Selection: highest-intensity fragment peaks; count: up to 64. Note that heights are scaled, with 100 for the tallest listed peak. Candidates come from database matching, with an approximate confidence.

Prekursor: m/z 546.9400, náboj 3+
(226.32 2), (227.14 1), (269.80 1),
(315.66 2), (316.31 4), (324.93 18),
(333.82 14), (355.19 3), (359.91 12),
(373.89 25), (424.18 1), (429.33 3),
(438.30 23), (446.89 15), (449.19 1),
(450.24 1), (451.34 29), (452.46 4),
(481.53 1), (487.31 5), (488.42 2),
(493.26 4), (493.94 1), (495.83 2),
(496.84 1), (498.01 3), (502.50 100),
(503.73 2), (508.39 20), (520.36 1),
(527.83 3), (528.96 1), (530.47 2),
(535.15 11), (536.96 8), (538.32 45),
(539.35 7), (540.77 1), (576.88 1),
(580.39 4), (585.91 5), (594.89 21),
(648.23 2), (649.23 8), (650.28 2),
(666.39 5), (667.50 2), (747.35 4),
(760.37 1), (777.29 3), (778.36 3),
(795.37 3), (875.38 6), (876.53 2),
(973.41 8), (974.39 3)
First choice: (tmtpro)-SGMS(ph)PEQSK(tmtpro)
Match probability: 99%
Modifications: a TMTpro tag on the N-terminus, phosphorylation on S4 and a TMTpro tag on K9; Molecular formula: C53[13C]14H114N13[15N]4O25PS; Mass error: +0.0 ppm; Backbone bonds with an ion: 6 of 8; Source protein: Serine/arginine repetitive matrix protein 2 (Srrm2, Q8BTI8); Measured neutral mass: 1637.798 Da
Fragment matches:
333.82	y3²⁺
373.89	b5-H3PO4²⁺
438.30	b6-H3PO4²⁺ or y5-NH3²⁺
446.89	y5²⁺
451.34	y1
452.46	y1+i
487.31	b6²⁺
502.50	b7-H3PO4²⁺
530.47	y6²⁺
538.32	y2
539.35	y2+i
580.39	b3
585.91	b8-H2O²⁺
594.89	b8²⁺
666.39	y3
667.50	y3+i
747.35	b4
795.37	y4
875.38	b6-H3PO4
876.53	b6-H3PO4+i
973.41	b6
974.39	b6+i

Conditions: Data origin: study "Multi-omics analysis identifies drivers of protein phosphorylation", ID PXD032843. Sample organism: Mus musculus. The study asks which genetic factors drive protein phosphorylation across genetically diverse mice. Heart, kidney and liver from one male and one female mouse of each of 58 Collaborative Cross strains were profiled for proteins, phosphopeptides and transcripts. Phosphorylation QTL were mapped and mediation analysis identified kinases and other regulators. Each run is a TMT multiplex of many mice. Conditions of this sample: strain: Collaborative Cross strains (mixed in multiplex); material: kidney; treatment: fasted 6 hours; extract: Fe-NTA phosphopeptide enrichment; multiplexed samples: male and female mice of 58 Collaborative Cross strains plus pooled reference. The digesting enzyme was trypsin. Fragmentation = CID. Low-resolution MS/MS; allow 0.5 m/z on fragment masses.